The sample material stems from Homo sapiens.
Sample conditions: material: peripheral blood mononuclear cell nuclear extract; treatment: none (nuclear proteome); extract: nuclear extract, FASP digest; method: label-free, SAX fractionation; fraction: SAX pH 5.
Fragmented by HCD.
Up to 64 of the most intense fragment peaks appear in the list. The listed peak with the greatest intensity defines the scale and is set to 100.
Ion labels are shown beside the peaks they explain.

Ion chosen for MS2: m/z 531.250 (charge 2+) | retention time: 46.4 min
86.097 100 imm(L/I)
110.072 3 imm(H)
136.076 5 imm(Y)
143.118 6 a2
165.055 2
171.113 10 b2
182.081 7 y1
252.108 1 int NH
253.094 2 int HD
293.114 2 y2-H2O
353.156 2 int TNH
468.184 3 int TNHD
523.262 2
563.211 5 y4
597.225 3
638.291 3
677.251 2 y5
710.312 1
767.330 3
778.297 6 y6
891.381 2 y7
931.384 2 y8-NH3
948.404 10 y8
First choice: IGITNHDEY
Match probability: 0.99
Chemical formula: C46H68N12O17 | Monoisotopic mass: 1060.4825 Da | Explained intensity: 92% | Backbone bonds with an ion: 6 of 8 | From protein: Talin-1 (TLN1, Q9Y490) | Organism: Homo sapiens | Precursor neutral mass: 1060.485 Da | Stretches of unproven order: H6-E8